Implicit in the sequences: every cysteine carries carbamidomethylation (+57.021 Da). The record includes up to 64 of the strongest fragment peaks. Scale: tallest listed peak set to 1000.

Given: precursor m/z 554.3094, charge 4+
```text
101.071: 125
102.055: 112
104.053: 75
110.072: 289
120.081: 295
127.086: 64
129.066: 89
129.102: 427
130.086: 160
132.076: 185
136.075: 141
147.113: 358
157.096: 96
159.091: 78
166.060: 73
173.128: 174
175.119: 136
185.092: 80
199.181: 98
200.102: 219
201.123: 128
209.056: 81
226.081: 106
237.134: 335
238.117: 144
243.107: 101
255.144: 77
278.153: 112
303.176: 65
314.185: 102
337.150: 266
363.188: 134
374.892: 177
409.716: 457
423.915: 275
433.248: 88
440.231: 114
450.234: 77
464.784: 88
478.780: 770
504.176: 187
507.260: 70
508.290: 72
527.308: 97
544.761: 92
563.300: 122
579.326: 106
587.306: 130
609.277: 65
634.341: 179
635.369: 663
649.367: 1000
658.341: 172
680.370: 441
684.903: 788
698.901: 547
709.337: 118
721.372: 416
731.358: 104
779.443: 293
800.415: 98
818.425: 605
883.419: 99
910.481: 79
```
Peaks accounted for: 102.055 = immonium E, 110.072 = immonium H, 120.081 = immonium F, 129.102 = y_1-H2O, 130.086 = y_1-NH3, 147.113 = y_1, 157.096 = int. PS-CO, 173.128 = int. SL-CO, 185.092 = int. PS, 201.123 = int. SL, 363.188 = y_3, 409.716 = y_8 2+, 433.248 = b_11 3+, 478.780 = b_8 2+, 527.308 = b_9 2+, 563.300 = y_5, 634.341 = y_6, 649.367 = b_11 2+, 698.901 = b_12 2+, 721.372 = y_7, 800.415 = y_8-H2O, 818.425 = y_8
Sequence: VVNRPRPHPPFVPSASLSEK (90%)
Mods: none
Theoretical neutral mass: 2213.2069 Da
Error: +0.7 ppm
Explained intensity: 49%
From protein: Leucine-rich repeat-containing protein 71 (LRRC71, Q8N4P6)
Position in protein: 81-100
Organism: Homo sapiens
Stretches of unproven order: V1-H8, P10-F11, S16-L17, S18-E19

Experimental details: The sample was prepared from Homo sapiens. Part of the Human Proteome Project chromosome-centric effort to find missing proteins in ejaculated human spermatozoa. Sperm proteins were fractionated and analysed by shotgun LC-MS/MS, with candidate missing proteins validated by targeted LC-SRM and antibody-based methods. Conditions of this sample: material: ejaculated spermatozoa. Cleavage enzyme: trypsin. Precursor fragmentation: HCD.